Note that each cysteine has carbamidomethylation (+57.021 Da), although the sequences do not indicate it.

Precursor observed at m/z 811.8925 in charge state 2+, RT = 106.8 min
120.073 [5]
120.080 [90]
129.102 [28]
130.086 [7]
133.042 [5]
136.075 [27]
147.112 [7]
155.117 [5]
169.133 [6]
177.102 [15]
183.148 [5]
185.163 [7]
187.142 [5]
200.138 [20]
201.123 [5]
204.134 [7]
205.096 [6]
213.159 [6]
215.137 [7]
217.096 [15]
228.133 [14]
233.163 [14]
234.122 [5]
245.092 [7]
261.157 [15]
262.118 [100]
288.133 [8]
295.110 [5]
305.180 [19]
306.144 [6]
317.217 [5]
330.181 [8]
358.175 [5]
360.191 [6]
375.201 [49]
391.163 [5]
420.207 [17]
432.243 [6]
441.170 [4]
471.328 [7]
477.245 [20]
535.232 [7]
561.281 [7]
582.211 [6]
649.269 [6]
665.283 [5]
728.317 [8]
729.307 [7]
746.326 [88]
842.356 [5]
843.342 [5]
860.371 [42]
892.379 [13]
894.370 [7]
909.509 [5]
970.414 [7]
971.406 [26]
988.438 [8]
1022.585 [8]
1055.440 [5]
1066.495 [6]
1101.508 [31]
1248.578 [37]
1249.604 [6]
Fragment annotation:
120.080 → immonium F
129.102 → y1-H2O
130.086 → y1-NH3
147.112 → y1
200.138 → NL-CO internal
228.133 → NL internal
233.163 → LF-CO internal
234.122 → a2
245.092 → b2-NH3
261.157 → LF internal
262.118 → b2
305.180 → y3
358.175 → b3-NH3
375.201 → b3
420.207 → y4
441.170 → NPND internal
535.232 → y5
649.269 → y6
728.317 → y7-H2O
729.307 → y7-NH3
746.326 → y7
842.356 → y8-H2O
843.342 → y8-NH3
860.371 → y8
970.414 → y9-H2O
971.406 → y9-NH3
988.438 → y9
1101.508 → y10
1248.578 → y11
Sequence: FNLFLQNPNDN(deam)GTK, probability 0.99
Modifications: deamidation on N11
Mass error: -2.0 ppm
Backbone bonds with an ion: 11 of 13
Protein's organism: Mytilus edulis
Neutral mass: 1621.770 Da

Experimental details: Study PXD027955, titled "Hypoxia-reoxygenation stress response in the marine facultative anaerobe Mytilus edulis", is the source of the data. The sample under study is from Mytilus edulis. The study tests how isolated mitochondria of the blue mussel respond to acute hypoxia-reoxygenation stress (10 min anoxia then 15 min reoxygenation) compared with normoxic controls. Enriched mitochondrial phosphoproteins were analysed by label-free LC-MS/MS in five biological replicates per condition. Experimental condition: material: digestive gland mitochondria; extract: phosphoprotein enrichment; treatment: normoxic control. Cleaved with trypsin. Recorded on Q Exactive.